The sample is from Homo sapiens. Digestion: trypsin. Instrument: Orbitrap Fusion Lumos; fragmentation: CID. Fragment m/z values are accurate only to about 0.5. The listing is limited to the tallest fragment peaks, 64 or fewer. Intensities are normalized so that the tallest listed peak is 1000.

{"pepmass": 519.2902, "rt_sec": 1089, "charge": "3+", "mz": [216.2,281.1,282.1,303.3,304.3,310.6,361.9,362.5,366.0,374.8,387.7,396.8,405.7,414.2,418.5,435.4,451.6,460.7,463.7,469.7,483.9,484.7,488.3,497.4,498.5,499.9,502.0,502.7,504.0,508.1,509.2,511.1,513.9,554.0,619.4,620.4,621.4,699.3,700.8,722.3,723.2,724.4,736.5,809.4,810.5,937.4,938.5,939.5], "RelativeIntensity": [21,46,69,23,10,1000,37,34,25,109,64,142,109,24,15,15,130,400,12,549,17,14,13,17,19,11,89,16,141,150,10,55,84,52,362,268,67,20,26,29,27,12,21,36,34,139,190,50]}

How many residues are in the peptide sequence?
It has 9 residues.

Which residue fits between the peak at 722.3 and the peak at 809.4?
That is a gap of 87.1, so it matches serine (S) (residue mass 87.0).

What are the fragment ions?
619.4	y3+
310.6	y3++
722.3	b4+
361.9	b4++
809.4	b5+
405.7	b5++
937.4	b6+
469.7	b6++

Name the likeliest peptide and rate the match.
1. [TMTpro]-SENSSQPAK[TMTpro]: 0.90

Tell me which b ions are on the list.
b4, b5 and b6.

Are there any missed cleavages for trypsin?
It has none.